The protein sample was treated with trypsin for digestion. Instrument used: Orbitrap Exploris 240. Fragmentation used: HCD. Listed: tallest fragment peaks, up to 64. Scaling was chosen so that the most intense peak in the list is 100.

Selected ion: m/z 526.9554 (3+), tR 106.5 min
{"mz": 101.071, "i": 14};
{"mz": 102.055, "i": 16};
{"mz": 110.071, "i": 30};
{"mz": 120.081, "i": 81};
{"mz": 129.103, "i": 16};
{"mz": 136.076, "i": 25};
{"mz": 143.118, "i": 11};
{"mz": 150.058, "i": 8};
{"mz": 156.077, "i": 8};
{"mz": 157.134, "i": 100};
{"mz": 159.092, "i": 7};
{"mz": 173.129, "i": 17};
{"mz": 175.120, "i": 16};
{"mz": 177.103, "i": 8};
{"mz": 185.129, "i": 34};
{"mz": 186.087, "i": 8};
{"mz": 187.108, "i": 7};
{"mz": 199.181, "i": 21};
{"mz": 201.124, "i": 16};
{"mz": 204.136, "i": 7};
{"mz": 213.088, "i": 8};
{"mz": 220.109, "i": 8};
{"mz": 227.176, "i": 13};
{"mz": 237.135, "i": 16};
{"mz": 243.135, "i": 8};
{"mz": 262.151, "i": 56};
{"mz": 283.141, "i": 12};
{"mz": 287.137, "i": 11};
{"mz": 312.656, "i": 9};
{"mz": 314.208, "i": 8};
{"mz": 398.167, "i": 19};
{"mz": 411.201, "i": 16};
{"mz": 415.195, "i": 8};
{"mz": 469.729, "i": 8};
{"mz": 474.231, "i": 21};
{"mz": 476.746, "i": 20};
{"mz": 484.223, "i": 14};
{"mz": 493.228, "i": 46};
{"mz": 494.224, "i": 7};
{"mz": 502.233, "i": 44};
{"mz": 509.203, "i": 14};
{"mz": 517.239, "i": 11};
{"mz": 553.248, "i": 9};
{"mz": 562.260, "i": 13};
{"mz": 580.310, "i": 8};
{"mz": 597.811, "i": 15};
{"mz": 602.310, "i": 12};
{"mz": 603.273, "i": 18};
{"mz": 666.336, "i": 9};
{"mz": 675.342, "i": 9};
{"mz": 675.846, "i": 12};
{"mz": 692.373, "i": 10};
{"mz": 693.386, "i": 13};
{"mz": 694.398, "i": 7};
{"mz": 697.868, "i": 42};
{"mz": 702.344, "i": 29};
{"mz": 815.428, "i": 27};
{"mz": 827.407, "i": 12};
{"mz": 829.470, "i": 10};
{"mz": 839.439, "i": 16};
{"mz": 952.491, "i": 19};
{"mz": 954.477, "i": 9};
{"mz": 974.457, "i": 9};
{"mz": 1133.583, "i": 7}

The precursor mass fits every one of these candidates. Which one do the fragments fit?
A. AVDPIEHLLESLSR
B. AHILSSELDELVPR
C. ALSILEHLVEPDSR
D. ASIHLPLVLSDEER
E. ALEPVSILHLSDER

Answer C: ALSILEHLVEPDSR. b and y ions that find a matching peak: 2 for A, 1 for B, 11 for C, 1 for D and 3 for E.

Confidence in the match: high
What each peak is:
- a2, 157.134
- y2, 262.151
- y12²⁺, 697.868
- b2, 185.129
- imm H, 110.071
- y6, 702.344
- y7, 815.428
- y4, 474.231
- y8²⁺, 476.746
- y8, 952.491
- y5, 603.273
- y1, 175.120
- imm E, 102.055
- y10²⁺, 597.811
- internal LSI, 314.208